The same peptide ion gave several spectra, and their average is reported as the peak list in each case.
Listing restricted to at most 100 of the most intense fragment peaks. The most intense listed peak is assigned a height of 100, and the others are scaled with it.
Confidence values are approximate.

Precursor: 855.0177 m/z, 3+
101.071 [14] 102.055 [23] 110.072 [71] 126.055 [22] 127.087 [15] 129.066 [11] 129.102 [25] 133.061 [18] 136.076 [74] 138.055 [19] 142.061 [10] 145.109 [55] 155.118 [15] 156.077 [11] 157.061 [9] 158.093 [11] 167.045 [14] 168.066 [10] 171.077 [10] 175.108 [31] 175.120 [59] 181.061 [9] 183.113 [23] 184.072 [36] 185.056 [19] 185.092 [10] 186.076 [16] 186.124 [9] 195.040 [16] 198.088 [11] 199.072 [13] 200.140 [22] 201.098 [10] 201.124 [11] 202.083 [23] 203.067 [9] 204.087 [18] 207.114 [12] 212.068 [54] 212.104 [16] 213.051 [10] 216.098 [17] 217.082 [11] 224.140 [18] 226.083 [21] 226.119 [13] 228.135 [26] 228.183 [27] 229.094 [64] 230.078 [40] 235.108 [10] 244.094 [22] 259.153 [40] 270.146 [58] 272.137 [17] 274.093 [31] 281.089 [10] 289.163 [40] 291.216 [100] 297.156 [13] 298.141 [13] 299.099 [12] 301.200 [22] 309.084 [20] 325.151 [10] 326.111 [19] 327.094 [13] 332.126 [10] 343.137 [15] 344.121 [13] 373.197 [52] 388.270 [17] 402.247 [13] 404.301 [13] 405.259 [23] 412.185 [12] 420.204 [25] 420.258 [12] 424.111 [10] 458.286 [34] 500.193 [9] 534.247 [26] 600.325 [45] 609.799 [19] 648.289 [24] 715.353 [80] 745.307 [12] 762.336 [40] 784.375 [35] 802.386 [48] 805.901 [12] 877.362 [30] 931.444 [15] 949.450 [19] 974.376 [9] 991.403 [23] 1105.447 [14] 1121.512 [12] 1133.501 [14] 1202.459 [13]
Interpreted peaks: 175.120 y1 +R, 289.163 y2 +N, 420.204 y3 +M, 534.247 y4 +N, 648.289 y5 +N, 762.336 y6 +N, 877.362 y7 +D, 991.403 y8 +N, 1105.447 y9 +N, 259.153 b1 +[+144.1021]-N, 373.197 b2 +N, 600.325 b4 +LN, 715.353 b5 +D, 802.386 b6 +S, 949.450 b7 +F, 158.093 y1-17, 272.137 y2-17, 745.307 y6-17, 974.376 y8-17, 1202.459 y10-17, 784.375 b6-18, 931.444 b7-18, 1133.501 b9-98, 458.286 a3, 343.137 internal-NNN, 344.121 internal-NND, 145.109 tag ion
Likeliest peptide: [+144.1021]-NNLNDSFDS[+79.9663]LNNNDNNNMNR, probability 98%
Modified residues: an iTRAQ 4-plex tag on the N-terminus and phosphorylation on S9
Monoisotopic mass: 2562.0313 Da
Intensity explained: 35%
Residues the ladder does not order: L3-N4, D8-N11

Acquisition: The sample was sourced from Plasmodium falciparum. The technique used to fragment the peptides was HCD.